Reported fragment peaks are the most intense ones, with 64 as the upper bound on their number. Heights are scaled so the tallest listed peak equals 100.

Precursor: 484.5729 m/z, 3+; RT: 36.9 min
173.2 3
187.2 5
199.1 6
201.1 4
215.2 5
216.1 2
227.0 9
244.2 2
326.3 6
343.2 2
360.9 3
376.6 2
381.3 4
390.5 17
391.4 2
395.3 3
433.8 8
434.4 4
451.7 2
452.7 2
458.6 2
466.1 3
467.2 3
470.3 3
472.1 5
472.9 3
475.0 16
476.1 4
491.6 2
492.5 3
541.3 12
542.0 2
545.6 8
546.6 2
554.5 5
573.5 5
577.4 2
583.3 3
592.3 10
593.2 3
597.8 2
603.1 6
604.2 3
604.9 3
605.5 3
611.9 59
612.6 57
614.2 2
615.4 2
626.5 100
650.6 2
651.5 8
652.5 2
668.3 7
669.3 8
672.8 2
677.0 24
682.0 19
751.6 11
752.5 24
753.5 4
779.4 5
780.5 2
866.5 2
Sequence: VTGIDWEPQHNR, confident, 99%
Modified residues: none
Chemical formula: C63H94N20O20
Theoretical neutral mass: 1450.6953 Da
Mass error: +1.1 ppm
Intensity explained: 34%
Bond coverage: 5 of 11
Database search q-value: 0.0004
Neutral mass: 1450.697 Da
Stretches of unproven order: G3-I4, D5-W6, P8-R12
Peak labels: 651.5 (y5), 390.5 (y6 2+), 541.3 (y8 2+), 626.5 (y10 2+), 677.0 (y11 2+), 201.1 (b2), 173.2 (a2), 475.0 (y7-H2O 2+ or y7-NH3 2+), 652.5 (y5 iso1)

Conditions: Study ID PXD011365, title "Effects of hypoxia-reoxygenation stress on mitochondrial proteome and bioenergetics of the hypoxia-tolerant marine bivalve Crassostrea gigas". Taxon: Magallana gigas. Experimental condition: material: gill mitochondria. enzyme=trypsin. Note that fragmentation was by CID. Fragment tolerance: 0.5 m/z.